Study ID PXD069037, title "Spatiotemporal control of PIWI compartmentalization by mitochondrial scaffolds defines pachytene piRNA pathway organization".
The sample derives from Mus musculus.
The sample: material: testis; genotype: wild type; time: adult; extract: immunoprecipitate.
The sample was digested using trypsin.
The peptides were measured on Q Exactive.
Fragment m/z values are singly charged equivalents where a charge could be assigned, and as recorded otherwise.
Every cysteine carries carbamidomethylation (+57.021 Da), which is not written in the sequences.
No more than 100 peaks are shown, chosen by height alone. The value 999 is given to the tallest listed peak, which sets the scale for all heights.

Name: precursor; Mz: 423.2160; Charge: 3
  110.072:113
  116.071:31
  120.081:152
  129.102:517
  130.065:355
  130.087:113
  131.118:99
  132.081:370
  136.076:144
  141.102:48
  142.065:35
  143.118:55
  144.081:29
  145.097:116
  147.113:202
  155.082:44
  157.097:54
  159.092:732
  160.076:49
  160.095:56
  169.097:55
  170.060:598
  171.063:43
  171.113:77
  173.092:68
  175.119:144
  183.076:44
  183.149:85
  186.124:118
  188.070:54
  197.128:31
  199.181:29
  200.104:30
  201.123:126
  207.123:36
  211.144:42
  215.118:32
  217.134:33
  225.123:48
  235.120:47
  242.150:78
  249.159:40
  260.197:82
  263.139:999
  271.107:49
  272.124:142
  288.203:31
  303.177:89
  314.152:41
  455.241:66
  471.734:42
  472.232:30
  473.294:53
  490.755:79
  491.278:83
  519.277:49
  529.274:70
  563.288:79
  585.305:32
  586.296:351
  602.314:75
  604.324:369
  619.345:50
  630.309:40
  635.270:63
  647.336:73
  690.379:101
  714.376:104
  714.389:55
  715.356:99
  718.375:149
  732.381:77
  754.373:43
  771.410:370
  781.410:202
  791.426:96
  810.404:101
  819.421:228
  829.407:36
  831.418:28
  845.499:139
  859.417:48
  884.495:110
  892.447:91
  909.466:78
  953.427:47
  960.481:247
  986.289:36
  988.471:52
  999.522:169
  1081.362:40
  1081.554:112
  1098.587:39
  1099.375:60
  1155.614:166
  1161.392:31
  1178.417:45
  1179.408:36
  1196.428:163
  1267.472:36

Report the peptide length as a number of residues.
Residue count: 11.

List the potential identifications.
WTAQGARPHPF (confident, 99%)

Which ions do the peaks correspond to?
263.14 is y2, 781.41 is y7, 909.47 is y8, 455.24 is y8^2, 490.76 is y9^2, 1081.55 is y10, 892.45 is y8-NH3, 988.47 is b9-NH3, 110.07 is immonium H, 120.08 is immonium F, 159.09 is immonium W, 160.10 is immonium W iso1

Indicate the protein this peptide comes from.
Polyadenylate-binding protein 1 (Pabpc1, P29341), residues 437 to 447.

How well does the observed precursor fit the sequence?
Computed m/z 423.2159, giving +0.3 ppm error.

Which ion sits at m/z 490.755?
m/z 490.755: y9^2, the last 9 residues (AQGARPHPF), charge 2+.

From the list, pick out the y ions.
y2, y7, y8, y9 and y10.